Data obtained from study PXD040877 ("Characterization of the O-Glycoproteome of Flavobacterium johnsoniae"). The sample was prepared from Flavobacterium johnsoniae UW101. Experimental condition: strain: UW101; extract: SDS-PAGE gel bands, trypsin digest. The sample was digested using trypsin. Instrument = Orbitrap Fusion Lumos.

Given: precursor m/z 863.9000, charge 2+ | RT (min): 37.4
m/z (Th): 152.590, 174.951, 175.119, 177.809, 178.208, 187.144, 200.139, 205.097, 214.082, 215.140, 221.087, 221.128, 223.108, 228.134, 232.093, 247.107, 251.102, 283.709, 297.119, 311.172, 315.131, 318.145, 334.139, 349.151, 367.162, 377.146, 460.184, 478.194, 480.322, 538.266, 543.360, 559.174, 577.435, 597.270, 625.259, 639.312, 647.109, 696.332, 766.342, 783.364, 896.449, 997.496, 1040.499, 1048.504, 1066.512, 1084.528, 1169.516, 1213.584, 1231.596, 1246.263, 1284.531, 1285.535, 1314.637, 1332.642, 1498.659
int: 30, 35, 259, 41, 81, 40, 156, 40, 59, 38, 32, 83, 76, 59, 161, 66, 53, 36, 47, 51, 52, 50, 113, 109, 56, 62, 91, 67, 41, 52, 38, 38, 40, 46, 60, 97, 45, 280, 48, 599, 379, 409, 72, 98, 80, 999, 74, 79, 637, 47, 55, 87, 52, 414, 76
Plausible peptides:
  SGSYTFSTLSGTFTDR - very strong, 99%
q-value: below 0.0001
Source protein: T9SS C-terminal target domain-containing protein (Fjoh_2703, A5FGD6)
Location: 167-182
Residues the ladder does not order: S1-S3, F13-D15
Fragment matches: 1084.528 y10+, 1231.596 y11+, 783.364 y7+, 1332.642 y12+, 997.496 y9+, 896.449 y8+, 696.332 y6+, 175.119 y1+, 232.093 b3+, 639.312 y5+, 1066.512 y10-H2O+, 1213.584 y11-H2O+, 223.108 internal SY-CO, 478.194 b5-H2O+, 377.146 b4-H2O+, 625.259 b6-H2O+, 214.082 b3-H2O+, 251.102 internal SY, 1314.637 y12-H2O+, 538.266 y4+, 766.342 y7-NH3+, 187.144 internal TL-CO, 215.140 internal TL